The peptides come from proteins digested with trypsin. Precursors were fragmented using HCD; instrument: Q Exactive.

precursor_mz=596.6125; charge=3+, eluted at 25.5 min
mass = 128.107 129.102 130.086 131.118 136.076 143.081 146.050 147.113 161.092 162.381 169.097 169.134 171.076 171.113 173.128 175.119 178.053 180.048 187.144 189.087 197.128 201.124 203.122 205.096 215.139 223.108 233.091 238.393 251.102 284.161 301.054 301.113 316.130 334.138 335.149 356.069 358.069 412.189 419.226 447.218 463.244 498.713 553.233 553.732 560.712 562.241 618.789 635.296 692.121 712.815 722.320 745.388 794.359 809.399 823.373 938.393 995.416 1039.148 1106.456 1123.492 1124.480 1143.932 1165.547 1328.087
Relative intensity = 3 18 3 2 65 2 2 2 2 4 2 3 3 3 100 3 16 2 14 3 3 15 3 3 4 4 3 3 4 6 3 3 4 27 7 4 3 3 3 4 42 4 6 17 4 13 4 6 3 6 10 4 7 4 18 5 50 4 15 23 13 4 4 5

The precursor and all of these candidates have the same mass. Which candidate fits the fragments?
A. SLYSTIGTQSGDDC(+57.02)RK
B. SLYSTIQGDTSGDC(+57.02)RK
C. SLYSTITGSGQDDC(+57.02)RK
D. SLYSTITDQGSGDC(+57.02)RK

Chosen: B (SLYSTIQGDTSGDC(+57.02)RK). Matched b and y ions stand at 8 for A, 14 for B, 8 for C and 10 for D.

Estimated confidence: confident, 99%
Identified fragments: 147.113: y1, 463.244: y3, 635.296: y5, 722.320: y6, 823.373: y7, 412.189: y7++, 938.393: y8, 995.416: y9, 1123.492: y10, 562.241: y10++, 618.789: y11++, 712.815: y13++, 794.359: y14++, 201.124: b2, 129.102: y1-H2O, 130.086: y1-NH3, 1106.456: y10-NH3, 553.233: y10-H2O++, 553.732: y10-NH3++, 173.128: a2, 161.092: int(ST-CO), 171.076: int(ST-H2O), 187.144: int(TI-CO), 189.087: int(ST), 197.128: int(TI-H2O), 215.139: int(TI), 223.108: int(YS-CO), 233.091: int(YS-H2O), 251.102: int(YS), 301.113: int(QGD), 136.076: immonium Y